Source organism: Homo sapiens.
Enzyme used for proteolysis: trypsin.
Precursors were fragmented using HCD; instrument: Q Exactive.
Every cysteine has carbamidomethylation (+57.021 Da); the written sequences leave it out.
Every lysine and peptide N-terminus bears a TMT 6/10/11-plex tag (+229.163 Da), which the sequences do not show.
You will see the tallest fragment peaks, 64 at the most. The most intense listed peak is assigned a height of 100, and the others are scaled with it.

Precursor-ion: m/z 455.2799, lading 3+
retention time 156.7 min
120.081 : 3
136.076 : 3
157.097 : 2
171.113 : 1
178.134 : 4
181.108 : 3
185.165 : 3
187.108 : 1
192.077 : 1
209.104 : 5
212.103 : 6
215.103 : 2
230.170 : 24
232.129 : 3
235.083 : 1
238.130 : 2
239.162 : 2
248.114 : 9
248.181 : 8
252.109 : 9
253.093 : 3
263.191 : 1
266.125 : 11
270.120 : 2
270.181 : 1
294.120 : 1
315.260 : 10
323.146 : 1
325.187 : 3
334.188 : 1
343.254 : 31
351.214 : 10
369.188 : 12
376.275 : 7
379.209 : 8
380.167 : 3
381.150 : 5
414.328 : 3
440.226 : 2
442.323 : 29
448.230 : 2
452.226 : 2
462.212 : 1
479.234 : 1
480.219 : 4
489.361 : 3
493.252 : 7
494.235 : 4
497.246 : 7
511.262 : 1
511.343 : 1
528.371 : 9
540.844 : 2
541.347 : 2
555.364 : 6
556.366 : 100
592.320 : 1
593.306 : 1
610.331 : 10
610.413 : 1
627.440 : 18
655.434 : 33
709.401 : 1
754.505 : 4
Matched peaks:
mz,ion
232.129,y2
369.188,y3
440.226,y4
497.246,y5
610.331,y6
709.401,y7
343.254,b1
442.323,b2
556.366,b3
655.434,b4
754.505,b5
215.103,y2-17
212.103,y4-17^2
480.219,y5-17
593.306,y6-17
315.260,a1
414.328,a2
528.371,a3
627.440,a4
171.113,int LG
181.108,int AH-28
209.104,int AH
252.109,int HN
266.125,int GAH
270.181,int VLG
323.146,int AHN
379.209,int LGAH
380.167,int GAHN
230.170,whole tag
Likeliest peptide: LVNVVLGAHNV [99%]
PTMs: only the fixed ones | Elemental formula: C59[13C]4H107N16[15N]O16 | Calculated mass: 1362.8186 Da | Bonds covered: 9 of 10 | Taxon: Homo sapiens | Precursor neutral mass: 1362.818 Da